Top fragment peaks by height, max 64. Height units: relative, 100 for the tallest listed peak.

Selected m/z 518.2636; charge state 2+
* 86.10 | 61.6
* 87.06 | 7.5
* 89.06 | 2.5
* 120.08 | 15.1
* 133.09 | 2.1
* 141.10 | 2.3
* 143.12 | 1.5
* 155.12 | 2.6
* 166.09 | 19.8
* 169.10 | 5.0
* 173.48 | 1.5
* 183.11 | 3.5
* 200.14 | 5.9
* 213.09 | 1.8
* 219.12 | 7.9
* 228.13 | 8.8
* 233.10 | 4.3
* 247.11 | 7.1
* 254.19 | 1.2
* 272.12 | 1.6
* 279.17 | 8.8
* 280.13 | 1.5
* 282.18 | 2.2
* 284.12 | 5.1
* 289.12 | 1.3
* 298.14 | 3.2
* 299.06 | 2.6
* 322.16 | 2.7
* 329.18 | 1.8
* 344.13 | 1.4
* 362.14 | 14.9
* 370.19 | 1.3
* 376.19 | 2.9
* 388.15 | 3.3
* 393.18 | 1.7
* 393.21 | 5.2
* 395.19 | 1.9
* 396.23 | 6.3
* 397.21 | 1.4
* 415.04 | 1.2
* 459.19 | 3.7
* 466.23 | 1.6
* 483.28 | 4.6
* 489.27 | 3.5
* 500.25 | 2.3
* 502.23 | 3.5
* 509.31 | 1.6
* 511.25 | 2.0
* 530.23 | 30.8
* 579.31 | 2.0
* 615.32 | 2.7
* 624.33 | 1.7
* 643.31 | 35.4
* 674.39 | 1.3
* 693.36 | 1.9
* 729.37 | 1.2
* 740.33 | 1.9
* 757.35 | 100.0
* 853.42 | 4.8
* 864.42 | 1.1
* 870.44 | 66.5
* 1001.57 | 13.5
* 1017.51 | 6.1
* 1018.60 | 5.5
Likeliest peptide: M(ox)VDPAINLF (very strong)
Modifications: oxidation on M1; Chemical formula: C47H74N10O14S; Theoretical neutral mass: 1034.5107 Da; Error: +1.9 ppm; Matched intensity: 87%; Residues the ladder does not order: M1-V2
Fragment annotation: 757.35 = b7; 870.44 = b8; 86.10 = imm(L/I); 643.31 = b6; 530.23 = b5; 166.09 = y1; 120.08 = imm(F); 362.14 = b3; 279.17 = y2; 228.13 = int IN; 219.12 = a2; 87.06 = imm(N); 247.11 = b2; 396.23 = int PAIN; 200.14 = int IN-CO; 393.21 = y3; 284.12 = int DPA; 169.10 = int PA; 853.42 = b8-NH3; 459.19 = b4; 502.23 = a5; 183.11 = b2-CH4SO; 489.27 = y4-NH3; 298.14 = b3-CH4SO; 376.19 = y3-NH3; 615.32 = a6; 141.10 = int PA-CO; 282.18 = int PAI; 579.31 = b6-CH4SO; 693.36 = b7-CH4SO; 740.33 = b7-NH3; 395.19 = b4-CH4SO; 213.09 = int DP; 509.31 = int PAINL; 466.23 = b5-CH4SO; 344.13 = b3-H2O; 397.21 = int DPAI; 674.39 = y6; 729.37 = a7

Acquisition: This one is from Homo sapiens. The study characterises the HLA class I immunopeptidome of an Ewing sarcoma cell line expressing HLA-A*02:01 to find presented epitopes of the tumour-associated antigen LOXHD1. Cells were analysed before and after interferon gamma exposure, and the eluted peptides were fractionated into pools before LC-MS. The sample: run type: fraction series; strain: SK-N-MC expressing HLA-A*02:01; material: cells; health: Ewing sarcoma; treatment: untreated; extract: HLA class I peptides (bb7.2 immunoprecipitation); fraction: 5. The analysis was done without digesting the sample with a protease. Measurements were performed with Orbitrap Fusion as the instrument.